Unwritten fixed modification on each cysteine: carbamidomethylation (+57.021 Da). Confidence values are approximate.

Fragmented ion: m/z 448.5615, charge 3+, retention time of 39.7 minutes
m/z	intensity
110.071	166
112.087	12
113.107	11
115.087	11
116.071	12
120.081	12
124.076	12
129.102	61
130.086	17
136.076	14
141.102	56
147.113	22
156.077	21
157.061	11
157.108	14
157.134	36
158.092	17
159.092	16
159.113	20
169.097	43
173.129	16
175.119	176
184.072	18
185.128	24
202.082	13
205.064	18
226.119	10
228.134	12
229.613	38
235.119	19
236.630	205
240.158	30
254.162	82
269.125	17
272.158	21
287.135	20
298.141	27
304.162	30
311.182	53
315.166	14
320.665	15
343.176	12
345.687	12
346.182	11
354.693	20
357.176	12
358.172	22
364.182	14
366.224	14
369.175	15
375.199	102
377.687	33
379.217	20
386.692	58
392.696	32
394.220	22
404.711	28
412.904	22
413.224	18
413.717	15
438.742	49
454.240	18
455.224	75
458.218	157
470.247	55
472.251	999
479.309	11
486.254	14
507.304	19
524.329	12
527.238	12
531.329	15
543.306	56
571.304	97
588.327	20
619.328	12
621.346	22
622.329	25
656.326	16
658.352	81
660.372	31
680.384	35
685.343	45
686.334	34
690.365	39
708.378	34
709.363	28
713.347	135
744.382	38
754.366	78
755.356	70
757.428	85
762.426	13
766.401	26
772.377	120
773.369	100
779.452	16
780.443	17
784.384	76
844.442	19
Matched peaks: 175.12: y1, 304.16: y2, 375.20: y3, 472.25: y4, 236.63: y4^2+, 658.35: y6, 254.16: b2, 311.18: b3, 458.22: b4, 229.61: b4^2+, 571.30: b5, 685.34: b6, 343.18: b6^2+, 772.38: b7, 386.69: b7^2+, 157.11: y1-H2O, 158.09: y1-NH3, 287.14: y2-NH3, 358.17: y3-NH3, 454.24: y4-H2O, 455.22: y4-NH3, 394.22: b4-CH4SO, 507.30: b5-CH4SO, 621.35: b6-CH4SO, 708.38: b7-CH4SO, 754.37: b7-H2O, 755.36: b7-NH3, 377.69: b7-H2O^2+, 543.31: a5, 744.38: a7, 141.10: internal PA-CO, 169.10: internal PA, 184.07: internal NS-H2O, 202.08: internal NS, 205.06: internal GM(ox), 228.13: internal IN, 298.14: internal PAE, 315.17: internal INS, 112.09: immonium R-NH3
Possible peptides:
1) RPGM(ox)INSVPAER at M+1 (0.65)
Measured neutral mass: 1342.663 Da (M+1 peak)

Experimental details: Protease for the digest: trypsin. The measurements used Orbitrap Exploris 480 as the mass spectrometer and HCD for fragmentation.